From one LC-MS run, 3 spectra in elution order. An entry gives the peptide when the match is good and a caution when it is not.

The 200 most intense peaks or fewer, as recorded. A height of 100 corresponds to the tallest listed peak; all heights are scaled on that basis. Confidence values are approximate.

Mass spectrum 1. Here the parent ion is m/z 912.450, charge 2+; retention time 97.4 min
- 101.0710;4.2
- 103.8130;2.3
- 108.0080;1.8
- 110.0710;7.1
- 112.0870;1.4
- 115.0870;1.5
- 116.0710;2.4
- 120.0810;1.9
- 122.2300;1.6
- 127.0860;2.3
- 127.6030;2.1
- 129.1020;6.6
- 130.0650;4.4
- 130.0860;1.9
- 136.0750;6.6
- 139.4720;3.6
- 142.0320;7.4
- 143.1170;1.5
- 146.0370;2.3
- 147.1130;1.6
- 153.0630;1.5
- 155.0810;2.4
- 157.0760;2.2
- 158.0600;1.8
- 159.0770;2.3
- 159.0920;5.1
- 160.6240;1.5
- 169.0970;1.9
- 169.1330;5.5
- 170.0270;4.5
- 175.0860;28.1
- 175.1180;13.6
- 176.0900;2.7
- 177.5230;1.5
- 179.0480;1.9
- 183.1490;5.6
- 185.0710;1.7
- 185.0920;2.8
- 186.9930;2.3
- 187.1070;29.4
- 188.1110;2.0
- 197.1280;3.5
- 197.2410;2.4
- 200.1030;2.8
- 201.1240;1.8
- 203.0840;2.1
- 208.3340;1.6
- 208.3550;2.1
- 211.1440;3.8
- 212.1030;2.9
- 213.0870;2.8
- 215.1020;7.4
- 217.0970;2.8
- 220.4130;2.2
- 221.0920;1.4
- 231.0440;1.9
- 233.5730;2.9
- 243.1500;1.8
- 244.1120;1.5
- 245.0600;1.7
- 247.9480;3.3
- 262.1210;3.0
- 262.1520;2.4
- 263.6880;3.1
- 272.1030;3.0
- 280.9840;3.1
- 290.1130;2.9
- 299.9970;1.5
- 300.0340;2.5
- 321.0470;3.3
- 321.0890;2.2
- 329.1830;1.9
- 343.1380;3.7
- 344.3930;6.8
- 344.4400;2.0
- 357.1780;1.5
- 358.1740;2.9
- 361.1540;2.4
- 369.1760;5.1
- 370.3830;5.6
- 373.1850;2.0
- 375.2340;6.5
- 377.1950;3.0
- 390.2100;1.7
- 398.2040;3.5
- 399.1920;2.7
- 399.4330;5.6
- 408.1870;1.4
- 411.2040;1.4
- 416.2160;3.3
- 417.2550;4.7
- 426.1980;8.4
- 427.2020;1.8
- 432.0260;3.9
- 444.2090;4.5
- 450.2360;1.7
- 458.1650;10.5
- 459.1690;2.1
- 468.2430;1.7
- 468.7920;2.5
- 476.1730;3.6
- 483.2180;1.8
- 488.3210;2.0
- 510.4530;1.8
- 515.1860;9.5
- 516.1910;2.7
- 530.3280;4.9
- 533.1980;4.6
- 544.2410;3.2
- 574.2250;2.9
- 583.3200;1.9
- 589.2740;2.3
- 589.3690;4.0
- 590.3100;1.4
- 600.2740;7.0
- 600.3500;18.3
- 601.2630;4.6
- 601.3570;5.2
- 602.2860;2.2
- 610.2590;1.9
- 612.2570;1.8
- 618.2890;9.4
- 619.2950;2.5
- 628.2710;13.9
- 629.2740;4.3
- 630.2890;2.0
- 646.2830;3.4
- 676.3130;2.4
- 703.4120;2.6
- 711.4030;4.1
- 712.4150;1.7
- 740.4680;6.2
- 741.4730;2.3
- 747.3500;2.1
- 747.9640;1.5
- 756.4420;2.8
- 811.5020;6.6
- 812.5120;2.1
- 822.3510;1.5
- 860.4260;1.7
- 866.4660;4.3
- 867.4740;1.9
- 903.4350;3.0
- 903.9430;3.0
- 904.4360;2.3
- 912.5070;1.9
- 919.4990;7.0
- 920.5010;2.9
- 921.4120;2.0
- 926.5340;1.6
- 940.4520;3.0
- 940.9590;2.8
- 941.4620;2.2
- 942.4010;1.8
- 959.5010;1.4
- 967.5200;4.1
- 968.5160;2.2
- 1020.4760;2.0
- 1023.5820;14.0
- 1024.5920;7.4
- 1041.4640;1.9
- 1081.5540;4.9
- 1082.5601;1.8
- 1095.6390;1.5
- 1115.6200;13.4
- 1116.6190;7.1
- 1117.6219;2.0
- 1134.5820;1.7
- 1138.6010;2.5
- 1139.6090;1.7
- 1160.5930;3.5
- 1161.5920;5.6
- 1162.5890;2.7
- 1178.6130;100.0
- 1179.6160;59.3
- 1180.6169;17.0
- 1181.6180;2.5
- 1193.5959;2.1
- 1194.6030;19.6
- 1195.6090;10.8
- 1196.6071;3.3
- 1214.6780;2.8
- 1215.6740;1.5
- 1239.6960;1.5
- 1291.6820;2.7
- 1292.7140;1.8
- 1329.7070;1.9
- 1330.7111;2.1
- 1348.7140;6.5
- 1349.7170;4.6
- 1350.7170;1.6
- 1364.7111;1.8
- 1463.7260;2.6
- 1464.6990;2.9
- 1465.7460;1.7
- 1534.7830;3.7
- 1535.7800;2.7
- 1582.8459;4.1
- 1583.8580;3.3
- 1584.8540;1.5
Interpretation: W(+15.99)SADGLPNTYNTIISR, probability 0.75
Peak identities: immonium R-NH3 at 112.09; immonium Y at 136.08; int(SA) at 159.08; immonium W at 159.09; a1 at 175.09; y1 at 175.12; a1 13C at 176.09; int(LP-CO) at 183.15; int(IS) at 201.12; int(LP) at 211.14; int(PN) at 212.10; a2 at 262.12; y2 at 262.15; b2-H2O at 272.10; b2 at 290.11; int(NTI) at 329.18; b3-H2O at 343.14; int(ADGL) at 357.18; b3 at 361.15; y3 at 375.23; b4-H2O at 458.17; b4-H2O 13C at 459.17; b4 at 476.17; y4 at 488.32; b5-H2O at 515.19; b5-H2O 13C at 516.19; b5 at 533.20; y5 at 589.37; a6 at 618.29; a6 13C at 619.30; b6-H2O at 628.27; b6-H2O 13C at 629.27; b6 at 646.28; y6 at 703.41; y7 at 866.47; y7 13C at 867.47; precursor-H2O²⁺ at 903.44; precursor-H2O²⁺ 13C at 903.94; y8 at 967.52; y8 13C at 968.52; y9 at 1081.55; y9 13C at 1082.56; y10-H2O at 1160.59; y10-NH3 at 1161.59; y10-NH3 13C at 1162.59; y10 at 1178.61; y10 13C at 1179.62; y10 13C2 at 1180.62; y10 13C3 at 1181.62; y11 at 1291.68; y12-H2O at 1330.71; y12 at 1348.71; y12 13C at 1349.72; y12 13C2 at 1350.72; y13 at 1463.73; y14 at 1534.78; y14 13C at 1535.78

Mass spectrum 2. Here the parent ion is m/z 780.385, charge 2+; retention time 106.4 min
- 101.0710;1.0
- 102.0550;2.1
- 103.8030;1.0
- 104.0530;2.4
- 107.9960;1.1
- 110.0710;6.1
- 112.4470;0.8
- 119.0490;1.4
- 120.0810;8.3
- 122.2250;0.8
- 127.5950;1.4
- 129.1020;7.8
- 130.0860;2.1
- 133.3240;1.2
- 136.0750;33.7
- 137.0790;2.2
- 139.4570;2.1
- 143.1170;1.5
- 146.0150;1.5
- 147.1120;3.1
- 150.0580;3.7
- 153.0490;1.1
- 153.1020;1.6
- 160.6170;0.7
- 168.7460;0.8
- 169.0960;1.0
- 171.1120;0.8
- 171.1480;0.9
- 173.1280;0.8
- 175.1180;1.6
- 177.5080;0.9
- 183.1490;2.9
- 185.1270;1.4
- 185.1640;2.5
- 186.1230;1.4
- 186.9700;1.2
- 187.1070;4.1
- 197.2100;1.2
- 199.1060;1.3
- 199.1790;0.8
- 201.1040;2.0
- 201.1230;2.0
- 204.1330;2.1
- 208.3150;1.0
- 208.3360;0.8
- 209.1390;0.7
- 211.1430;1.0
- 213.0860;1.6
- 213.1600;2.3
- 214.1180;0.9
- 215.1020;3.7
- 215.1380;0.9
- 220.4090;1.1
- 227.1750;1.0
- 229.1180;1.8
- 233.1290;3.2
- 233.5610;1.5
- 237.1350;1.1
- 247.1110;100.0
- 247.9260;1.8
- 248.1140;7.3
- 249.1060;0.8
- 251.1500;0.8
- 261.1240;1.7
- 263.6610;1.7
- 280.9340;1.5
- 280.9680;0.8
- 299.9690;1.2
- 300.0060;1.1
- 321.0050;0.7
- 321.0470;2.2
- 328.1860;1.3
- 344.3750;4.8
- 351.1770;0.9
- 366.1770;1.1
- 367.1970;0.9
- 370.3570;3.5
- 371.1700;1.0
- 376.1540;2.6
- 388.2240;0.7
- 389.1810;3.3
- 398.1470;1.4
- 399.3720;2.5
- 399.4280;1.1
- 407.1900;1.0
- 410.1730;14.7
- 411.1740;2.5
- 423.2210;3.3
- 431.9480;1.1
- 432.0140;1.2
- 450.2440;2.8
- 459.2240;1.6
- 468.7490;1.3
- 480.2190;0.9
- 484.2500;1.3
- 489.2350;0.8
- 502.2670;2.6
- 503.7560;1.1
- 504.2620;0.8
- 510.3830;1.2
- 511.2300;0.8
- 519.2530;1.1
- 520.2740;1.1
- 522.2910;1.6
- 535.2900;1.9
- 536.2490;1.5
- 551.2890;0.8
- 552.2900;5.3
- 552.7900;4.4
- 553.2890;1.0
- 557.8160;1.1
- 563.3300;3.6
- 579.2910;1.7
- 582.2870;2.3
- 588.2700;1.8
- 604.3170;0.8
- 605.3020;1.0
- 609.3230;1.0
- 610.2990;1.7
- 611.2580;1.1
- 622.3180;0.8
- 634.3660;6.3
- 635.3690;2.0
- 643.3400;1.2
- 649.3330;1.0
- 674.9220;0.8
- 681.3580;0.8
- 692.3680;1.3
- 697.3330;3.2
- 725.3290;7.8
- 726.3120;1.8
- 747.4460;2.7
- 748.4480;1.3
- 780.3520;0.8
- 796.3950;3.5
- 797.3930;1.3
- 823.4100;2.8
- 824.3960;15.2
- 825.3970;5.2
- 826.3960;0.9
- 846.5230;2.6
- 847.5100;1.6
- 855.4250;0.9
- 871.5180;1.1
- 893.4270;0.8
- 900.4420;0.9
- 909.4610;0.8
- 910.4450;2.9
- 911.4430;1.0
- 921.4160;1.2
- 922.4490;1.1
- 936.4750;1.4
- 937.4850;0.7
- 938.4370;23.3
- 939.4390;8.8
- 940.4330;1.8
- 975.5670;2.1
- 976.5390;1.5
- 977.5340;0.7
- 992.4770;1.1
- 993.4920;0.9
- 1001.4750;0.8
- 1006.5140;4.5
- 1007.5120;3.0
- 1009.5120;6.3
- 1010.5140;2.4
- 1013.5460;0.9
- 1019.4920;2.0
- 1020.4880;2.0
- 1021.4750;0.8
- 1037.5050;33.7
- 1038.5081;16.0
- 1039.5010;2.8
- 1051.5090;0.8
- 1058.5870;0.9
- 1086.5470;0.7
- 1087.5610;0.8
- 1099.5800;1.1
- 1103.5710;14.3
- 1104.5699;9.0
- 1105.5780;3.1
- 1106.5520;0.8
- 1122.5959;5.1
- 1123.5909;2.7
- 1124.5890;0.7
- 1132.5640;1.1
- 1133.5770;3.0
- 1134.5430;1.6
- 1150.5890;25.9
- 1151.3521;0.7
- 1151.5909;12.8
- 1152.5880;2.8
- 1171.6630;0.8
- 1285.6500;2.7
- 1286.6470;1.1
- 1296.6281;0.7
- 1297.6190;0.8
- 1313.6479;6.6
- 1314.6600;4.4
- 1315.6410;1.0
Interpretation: DVLMEHVNVLYPM, probability 0.99
PTMs: none; Source protein: Glycerol-3-phosphate acyltransferase (plsB, P58130); Cleavage: one end was not made by the enzyme
Peak identities: immonium E at 102.06; immonium M at 104.05; immonium H at 110.07; immonium Y at 136.08; immonium Y 13C at 137.08; y1 at 150.06; int(VL-CO) at 185.16; int(VN-CO) at 186.12; a2 at 187.11; int(HV-CO) at 209.14; int(VL) at 213.16; int(VN) at 214.12; b2 at 215.10; int(YP-CO) at 233.13; int(HV) at 237.14; y2 at 247.11; y2 13C at 248.11; int(YP) at 261.12; b3 at 328.19; int(HVN) at 351.18; int(EHV) at 366.18; int(MEH) at 398.15; y3 at 410.17; y3 13C at 411.17; int(HVNV) at 450.24; b4 at 459.22; int(EHVN) at 480.22; int(LMEH) at 511.23; b9²⁺ at 519.25; b5 at 588.27; a6 at 697.33; b6 at 725.33; a7 at 796.40; a7 13C at 797.39; b7 at 824.40; b7 13C at 825.40; b7 13C2 at 826.40; a8 at 910.45; a8 13C at 911.44; b8-NH3 at 921.42; b8 at 938.44; b8 13C at 939.44; a9 at 1009.51; a9 13C at 1010.51; b9-H2O at 1019.49; b9-H2O 13C at 1020.49; b9 at 1037.51; b9 13C at 1038.51; a10 at 1122.60; a10 13C at 1123.59; a10 13C2 at 1124.59; b10 at 1150.59; b10 13C at 1151.59; b10 13C2 at 1152.59; a11 at 1285.65; a11 13C at 1286.65; b11-NH3 at 1296.63; b11 at 1313.65; b11 13C at 1314.66

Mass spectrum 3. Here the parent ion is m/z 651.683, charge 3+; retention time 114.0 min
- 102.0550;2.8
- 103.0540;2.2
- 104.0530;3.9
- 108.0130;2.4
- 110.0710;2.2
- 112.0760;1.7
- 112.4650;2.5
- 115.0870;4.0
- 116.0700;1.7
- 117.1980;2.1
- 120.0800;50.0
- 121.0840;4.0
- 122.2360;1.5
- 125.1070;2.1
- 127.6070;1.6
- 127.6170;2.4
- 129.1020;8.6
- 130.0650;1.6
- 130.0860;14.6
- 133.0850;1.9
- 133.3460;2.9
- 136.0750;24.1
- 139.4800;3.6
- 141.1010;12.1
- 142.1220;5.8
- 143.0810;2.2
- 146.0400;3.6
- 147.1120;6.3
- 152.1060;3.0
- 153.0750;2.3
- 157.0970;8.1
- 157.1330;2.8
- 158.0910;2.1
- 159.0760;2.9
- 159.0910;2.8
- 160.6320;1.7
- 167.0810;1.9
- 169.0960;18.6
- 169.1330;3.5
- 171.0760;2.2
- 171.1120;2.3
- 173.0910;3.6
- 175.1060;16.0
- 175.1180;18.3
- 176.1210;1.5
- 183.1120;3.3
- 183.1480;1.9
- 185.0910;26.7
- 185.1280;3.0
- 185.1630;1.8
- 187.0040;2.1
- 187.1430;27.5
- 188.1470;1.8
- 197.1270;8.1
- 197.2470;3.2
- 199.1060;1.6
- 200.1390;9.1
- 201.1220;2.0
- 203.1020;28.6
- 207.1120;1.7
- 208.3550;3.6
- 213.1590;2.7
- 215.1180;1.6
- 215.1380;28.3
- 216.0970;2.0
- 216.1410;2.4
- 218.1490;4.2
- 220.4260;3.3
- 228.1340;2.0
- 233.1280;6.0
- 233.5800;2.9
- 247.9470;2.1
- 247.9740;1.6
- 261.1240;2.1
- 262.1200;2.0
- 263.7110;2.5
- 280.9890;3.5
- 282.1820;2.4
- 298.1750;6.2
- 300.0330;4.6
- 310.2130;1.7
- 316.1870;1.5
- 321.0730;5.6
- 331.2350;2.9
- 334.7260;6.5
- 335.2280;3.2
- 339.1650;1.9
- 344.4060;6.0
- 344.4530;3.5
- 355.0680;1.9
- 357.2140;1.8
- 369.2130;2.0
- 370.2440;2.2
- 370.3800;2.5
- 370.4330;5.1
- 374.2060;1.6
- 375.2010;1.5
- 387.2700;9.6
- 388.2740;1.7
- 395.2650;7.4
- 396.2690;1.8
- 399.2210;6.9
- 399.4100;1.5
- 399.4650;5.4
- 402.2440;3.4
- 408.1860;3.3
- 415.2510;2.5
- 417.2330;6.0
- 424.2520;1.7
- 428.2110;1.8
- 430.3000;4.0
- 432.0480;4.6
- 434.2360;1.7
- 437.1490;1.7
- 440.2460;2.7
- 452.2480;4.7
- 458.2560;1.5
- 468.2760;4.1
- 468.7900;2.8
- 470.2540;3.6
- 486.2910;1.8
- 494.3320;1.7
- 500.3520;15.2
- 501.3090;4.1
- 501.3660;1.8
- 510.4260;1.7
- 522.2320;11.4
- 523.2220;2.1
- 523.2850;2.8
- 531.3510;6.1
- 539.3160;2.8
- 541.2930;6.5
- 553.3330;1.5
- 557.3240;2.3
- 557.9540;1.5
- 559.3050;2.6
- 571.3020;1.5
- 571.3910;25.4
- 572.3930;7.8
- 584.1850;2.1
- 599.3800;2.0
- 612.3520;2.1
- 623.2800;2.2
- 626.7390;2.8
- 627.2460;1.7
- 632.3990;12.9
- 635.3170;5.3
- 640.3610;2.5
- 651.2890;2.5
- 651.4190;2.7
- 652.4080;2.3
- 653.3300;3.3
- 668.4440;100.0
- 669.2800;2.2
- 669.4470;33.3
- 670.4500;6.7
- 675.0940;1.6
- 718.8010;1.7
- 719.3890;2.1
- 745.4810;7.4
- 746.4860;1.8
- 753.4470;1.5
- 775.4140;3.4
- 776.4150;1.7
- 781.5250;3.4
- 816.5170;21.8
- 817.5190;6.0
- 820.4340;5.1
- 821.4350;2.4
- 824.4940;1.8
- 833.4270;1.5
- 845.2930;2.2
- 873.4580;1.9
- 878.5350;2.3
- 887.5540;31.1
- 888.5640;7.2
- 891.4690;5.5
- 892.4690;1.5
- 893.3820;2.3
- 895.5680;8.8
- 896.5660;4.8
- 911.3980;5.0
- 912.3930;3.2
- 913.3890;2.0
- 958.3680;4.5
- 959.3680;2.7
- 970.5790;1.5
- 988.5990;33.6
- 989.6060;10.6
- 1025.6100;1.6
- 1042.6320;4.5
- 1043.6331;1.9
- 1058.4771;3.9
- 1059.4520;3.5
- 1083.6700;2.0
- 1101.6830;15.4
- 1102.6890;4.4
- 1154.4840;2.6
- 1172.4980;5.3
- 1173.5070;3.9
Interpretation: LTIC(+119.00)TPYFNLPAILVR, probability 0.80
Peak identities: immonium F at 120.08; immonium F 13C at 121.08; immonium Y at 136.08; y1-NH3 at 158.09; y1 at 175.12; y1 13C at 176.12; a2 at 187.14; a2 13C at 188.15; b2-H2O at 197.13; b2 at 215.14; b2 13C at 216.14; int(LPA) at 282.18; b3-H2O at 310.21; y6²⁺ at 334.73; y6²⁺ 13C at 335.23; y3-NH3 at 370.24; int(FNL) at 375.20; y3 at 387.27; y3 13C at 388.27; int(LPAI) at 395.27; int(LPAI) 13C at 396.27; int(TIC(+119.00)) at 437.15; int(PAILV) at 494.33; y4 at 500.35; int(PYFN) at 522.23; y5 at 571.39; y5 13C at 572.39; int(C(+119.00)TPY) at 584.19; int(PYFNL) at 635.32; y6 at 668.44; y6 13C at 669.45; y6 13C2 at 670.45; y7 at 781.53; y8-NH3 at 878.54; b7-H2O at 893.38; y8 at 895.57; y8 13C at 896.57; b7 at 911.40; y9-NH3 at 1025.61; y9 at 1042.63; y9 13C at 1043.63; b8 at 1058.48; b9-H2O at 1154.48; b9 at 1172.50; b9 13C at 1173.51

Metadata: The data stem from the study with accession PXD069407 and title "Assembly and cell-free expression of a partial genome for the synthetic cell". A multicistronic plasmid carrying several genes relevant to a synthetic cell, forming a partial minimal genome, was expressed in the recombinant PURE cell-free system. Sample conditions: material: cell-free expression reaction (PURE system); time: 16 h at 37 °C; extract: tryptic digest. The protease here was trypsin. Mass spectrometer: Q Exactive.